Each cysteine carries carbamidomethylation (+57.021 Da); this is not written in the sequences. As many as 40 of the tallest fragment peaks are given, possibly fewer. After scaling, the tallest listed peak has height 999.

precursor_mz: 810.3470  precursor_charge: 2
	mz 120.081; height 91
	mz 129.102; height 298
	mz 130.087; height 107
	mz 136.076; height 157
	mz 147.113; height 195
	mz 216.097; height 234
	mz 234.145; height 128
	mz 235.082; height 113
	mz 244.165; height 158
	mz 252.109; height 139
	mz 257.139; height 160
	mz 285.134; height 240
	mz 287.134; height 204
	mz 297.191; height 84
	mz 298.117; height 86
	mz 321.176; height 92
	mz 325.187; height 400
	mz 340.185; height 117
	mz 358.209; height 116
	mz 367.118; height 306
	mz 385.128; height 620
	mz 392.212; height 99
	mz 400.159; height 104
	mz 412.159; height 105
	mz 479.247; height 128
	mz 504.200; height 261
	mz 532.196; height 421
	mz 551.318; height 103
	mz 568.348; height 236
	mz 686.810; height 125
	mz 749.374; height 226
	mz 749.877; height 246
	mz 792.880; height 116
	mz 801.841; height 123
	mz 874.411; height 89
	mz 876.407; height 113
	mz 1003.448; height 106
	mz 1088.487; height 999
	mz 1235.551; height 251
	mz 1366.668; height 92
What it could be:
#1 CSHFPDFSYSASSK, firm
Chemical formula: C71H98N18O24S
Calculated mass: 1618.6722 Da
Error: +4.5 ppm
Bond coverage: 9 of 13
Source protein: HMG box transcription factor BBX (BBX, Q8WY36)
Neutral mass: 1618.679 Da
Residues whose order the peaks leave open: C1-S2, P5-D6, F7-Y9
Annotation:
- y1, 147.11
- y2, 234.15
- y3, 321.18
- y4, 392.21
- y5, 479.25
- y8, 876.41
- y10, 1088.49
- y11, 1235.55
- y12++, 686.81
- b3, 385.13
- b4, 532.20
- y1-H2O, 129.10
- y1-NH3, 130.09
- b3-H2O, 367.12
- a4, 504.20
- internal-HF-CO, 257.14
- internal-HF, 285.13
- immonium F, 120.08
- immonium Y, 136.08

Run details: In terms of species, the sample is from Homo sapiens. Recorded for this sample: strain: LoVo. Digestion was done with trypsin. Fragmentation type: HCD.